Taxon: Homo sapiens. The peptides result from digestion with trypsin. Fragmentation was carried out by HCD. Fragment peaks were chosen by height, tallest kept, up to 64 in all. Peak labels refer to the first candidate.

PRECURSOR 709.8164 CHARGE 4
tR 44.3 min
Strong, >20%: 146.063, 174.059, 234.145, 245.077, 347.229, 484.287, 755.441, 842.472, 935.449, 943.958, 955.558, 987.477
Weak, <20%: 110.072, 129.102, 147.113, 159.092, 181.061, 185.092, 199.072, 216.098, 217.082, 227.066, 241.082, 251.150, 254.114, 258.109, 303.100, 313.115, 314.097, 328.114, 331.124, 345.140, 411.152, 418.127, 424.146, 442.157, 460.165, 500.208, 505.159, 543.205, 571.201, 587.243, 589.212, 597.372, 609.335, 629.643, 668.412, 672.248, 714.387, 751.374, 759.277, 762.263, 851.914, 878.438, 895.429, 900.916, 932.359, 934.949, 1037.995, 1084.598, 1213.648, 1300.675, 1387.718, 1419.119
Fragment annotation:
147.11	y1 +K
234.15	y2 +S
347.23	y3 +L
484.29	y4 +H
597.37	y5 +L
668.41	y6 +A
755.44	y7 +S
842.47	y8 +S
955.56	y9 +L
1084.60	y10 +E
1213.65	y11 +E
1300.68	y12 +S
1387.72	y13 +S
751.37	y14++ +N
851.91	y16++ +SN
895.43	y17++ +S
943.96	y18++ +P
629.64	y18+++
987.48	y19++ +S
1038.00	y20++ +T
174.06	b1 +[Acetyl]-M
303.10	b2 +E
418.13	b3 +D
505.16	b4 +S
762.26	b6 +QE
129.10	y1-H2O
934.95	y18-H2O++
935.45	y18-NH3++
146.06	a1
185.09	int. SP
199.07	int. SE-H2O
216.10	int. SQ
217.08	int. SE
227.07	int. ED-H2O
245.08	int. ED
251.15	int. LH
258.11	int. QE
313.12	int. DSQ-H2O
331.12	int. DSQ
345.14	int. SQE
460.17	int. EDSQ
500.21	int. PSSNN
587.24	int. PSSNNS
110.07	imm H
Best hit: [Acetyl]-MEDSQETSPSSNNSSEELSSALHLSK - 99%
Monoisotopic mass: 2835.2352 Da
Error: +0.4 ppm
Cleavages seen: 23 of 25
Species: Homo sapiens
Observed mass: 2835.236 Da
Residues whose order the peaks leave open: Q5-E6, S11-N12